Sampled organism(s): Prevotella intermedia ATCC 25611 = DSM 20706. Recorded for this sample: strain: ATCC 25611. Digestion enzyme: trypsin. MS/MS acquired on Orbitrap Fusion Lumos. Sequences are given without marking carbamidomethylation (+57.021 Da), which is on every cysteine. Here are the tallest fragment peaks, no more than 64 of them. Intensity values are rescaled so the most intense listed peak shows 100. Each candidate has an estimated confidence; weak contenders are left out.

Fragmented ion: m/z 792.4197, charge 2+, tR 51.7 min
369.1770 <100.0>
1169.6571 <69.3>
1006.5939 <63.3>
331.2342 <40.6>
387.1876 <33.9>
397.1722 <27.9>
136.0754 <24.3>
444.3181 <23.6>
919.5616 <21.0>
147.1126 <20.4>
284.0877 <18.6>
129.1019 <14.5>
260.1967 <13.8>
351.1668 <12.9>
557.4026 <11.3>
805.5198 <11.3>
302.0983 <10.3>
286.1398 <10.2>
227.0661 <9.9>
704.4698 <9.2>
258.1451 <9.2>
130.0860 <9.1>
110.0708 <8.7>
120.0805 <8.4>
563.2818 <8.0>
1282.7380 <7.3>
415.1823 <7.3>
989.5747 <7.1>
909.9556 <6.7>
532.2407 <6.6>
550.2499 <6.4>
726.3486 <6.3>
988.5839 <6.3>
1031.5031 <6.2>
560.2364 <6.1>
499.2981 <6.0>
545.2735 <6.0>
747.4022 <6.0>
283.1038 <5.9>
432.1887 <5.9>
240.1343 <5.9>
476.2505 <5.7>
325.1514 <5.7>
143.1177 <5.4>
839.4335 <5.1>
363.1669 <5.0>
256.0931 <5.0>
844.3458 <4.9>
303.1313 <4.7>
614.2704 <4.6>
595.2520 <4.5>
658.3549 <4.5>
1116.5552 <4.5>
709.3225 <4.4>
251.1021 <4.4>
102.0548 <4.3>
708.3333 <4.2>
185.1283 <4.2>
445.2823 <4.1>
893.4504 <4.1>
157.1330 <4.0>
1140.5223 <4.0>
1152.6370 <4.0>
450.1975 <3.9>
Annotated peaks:
147.1126 → y1
260.1967 → y2
331.2342 → y3
444.3181 → y4
557.4026 → y5
704.4698 → y6
805.5198 → y7
919.5616 → y8
1006.5939 → y9
1169.6571 → y10
1282.7380 → y11
302.0983 → b3
415.1823 → b4
1140.5223 → b10
129.1019 → y1-H2O
130.0860 → y1-NH3
988.5839 → y9-H2O
989.5747 → y9-NH3
1152.6370 → y10-NH3
227.0661 → b2-H2O
284.0877 → b3-H2O
397.1722 → b4-H2O
560.2364 → b5-H2O
102.0548 → a1
387.1876 → a4
157.1330 → int. IA-CO
185.1283 → int. IA
251.1021 → int. YS
286.1398 → int. N[Deamidated]GI
303.1313 → int. SNT
363.1669 → int. NTF
445.2823 → int. FLIA
450.1975 → int. SNTF
476.2505 → int. NTFL
120.0805 → Imm-F
136.0754 → Imm-Y
Peptide candidates:
#1 EN[Deamidated]GIYSNTFLIALK (98%)
PTMs: deamidation on N2 | Calculated mass: 1582.8243 Da | Intensity explained: 67% | Bonds covered: 11 of 13 | Neutral mass: 1582.825 Da